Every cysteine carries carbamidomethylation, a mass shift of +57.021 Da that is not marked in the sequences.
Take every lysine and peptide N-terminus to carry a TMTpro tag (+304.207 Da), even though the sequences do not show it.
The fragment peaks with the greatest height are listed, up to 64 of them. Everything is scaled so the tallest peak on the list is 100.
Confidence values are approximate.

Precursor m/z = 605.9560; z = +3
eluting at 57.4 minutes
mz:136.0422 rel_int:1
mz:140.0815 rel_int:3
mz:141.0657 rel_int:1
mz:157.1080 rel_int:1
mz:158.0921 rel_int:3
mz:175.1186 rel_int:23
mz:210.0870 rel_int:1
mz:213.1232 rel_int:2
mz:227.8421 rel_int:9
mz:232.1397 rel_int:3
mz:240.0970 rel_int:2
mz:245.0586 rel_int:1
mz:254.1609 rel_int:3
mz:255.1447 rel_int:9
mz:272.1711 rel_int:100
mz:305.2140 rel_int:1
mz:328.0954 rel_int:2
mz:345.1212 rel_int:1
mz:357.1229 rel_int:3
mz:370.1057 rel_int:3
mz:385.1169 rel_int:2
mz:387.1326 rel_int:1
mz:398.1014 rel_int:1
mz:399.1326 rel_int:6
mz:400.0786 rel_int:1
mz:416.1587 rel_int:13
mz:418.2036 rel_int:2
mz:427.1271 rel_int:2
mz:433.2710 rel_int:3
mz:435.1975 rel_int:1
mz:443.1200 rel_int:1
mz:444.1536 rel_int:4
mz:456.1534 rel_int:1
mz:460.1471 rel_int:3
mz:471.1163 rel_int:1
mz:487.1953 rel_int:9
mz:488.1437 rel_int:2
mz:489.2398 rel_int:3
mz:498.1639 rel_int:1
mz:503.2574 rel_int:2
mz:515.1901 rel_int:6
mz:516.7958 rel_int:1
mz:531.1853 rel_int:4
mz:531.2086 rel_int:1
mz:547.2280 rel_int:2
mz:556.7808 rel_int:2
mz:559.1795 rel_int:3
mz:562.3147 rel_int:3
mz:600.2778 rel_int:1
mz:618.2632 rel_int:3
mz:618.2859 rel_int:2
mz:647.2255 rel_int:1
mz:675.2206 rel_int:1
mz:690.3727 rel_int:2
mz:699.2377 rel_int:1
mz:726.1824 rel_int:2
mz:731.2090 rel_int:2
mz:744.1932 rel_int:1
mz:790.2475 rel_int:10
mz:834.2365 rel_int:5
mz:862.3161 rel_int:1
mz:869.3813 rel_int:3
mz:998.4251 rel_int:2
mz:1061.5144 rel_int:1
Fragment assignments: 175.1186 -> y1; 232.1397 -> y2; 418.2036 -> y4; 489.2398 -> y5; 618.2859 -> y6; 869.3813 -> y9; 435.1975 -> y9(2+); 998.4251 -> y10; 433.2710 -> b1; 562.3147 -> b2; 690.3727 -> b3; 1061.5144 -> b7; 157.1080 -> y1-18; 158.0921 -> y1-17; 600.2778 -> precursor-17(3+); 305.2140 -> intact tag
Putative peptide: QEQQEGGHEAGEGR, probability 99%
Chemical formula: C66[13C]7H115N23[15N]2O29
Theoretical neutral mass: 1814.8468 Da
Precursor error: -0.4 ppm
Observed mass: 1814.846 Da
Order not shown by the fragments: G11-E12

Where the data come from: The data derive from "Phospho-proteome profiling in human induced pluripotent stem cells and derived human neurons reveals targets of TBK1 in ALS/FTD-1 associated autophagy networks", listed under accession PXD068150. The biological source of the sample is Homo sapiens. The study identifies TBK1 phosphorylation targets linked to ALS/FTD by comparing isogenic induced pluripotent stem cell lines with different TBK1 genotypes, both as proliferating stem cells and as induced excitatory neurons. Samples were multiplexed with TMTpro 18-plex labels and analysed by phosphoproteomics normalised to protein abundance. Sample conditions: method: TMTpro 18-plex, Orbitrap HCD MS2. Cleaved with trypsin. Frag. method: HCD.